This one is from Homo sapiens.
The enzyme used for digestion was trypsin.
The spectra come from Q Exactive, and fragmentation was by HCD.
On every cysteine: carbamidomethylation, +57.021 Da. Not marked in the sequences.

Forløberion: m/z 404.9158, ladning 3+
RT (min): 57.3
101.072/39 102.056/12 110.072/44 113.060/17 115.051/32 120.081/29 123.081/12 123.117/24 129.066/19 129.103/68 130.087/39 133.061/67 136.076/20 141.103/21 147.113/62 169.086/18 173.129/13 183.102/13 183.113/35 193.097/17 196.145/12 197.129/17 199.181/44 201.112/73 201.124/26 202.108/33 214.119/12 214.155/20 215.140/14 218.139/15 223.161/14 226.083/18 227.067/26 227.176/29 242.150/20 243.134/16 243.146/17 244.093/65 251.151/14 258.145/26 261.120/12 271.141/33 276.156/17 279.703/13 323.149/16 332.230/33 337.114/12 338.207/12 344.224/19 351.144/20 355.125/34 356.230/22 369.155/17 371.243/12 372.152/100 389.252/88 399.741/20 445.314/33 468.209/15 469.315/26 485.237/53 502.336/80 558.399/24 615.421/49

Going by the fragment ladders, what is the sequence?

The precursor m/z of 404.9158 at charge 3+ translates to a neutral mass of 1211.726 Da.

y series, read from the C-terminus, beginning at water plus a proton (19.018):
y1 147.113: +128.095 = K
y? 389.252: +242.139 = a gap that could be E + L/I, or K + N
y? 502.336: +113.084 = L/I
y? 615.421: +113.085 = L/I
The whole peptide (MH+) lies 597.31 above the last y ion, matching an unread stretch

b-ion series, N-terminus onward, starting at 1.007 (a proton):
b2 244.093: +243.086 = a gap that could be D + Q, or E + N, or G + W
b3 372.152: +128.059 = Q
b4 485.237: +113.085 = L/I

Given the precursor mass, the b ion at 485.237 and the y ion at 615.421 break bonds that are 113.08 apart: L/I

Partial sequence: [243.086 Da]QLLLL[242.139 Da]K. L stands for leucine or isoleucine, which have the same mass.

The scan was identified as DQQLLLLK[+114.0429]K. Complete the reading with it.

243.086 Da is DQ, whose residues add up to 243.086.
242.139 Da is K[+114.0429], whose residues add up to 242.138.
Total: 1211.724 Da calculated, 1211.726 Da from the precursor.

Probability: 0.99
Peak identities:
- immonium Q, 101.072
- y1-H2O, 129.103
- y1-NH3, 130.087
- y1, 147.113
- b2-H2O, 226.083
- b2-NH3, 227.067
- b2, 244.093
- b3-NH3, 355.125
- y2-H2O, 371.243
- b3, 372.152
- y2, 389.252
- b4-NH3, 468.209
- internal LLK[+114.0429], 469.315
- b4, 485.237
- y3, 502.336
- y4, 615.421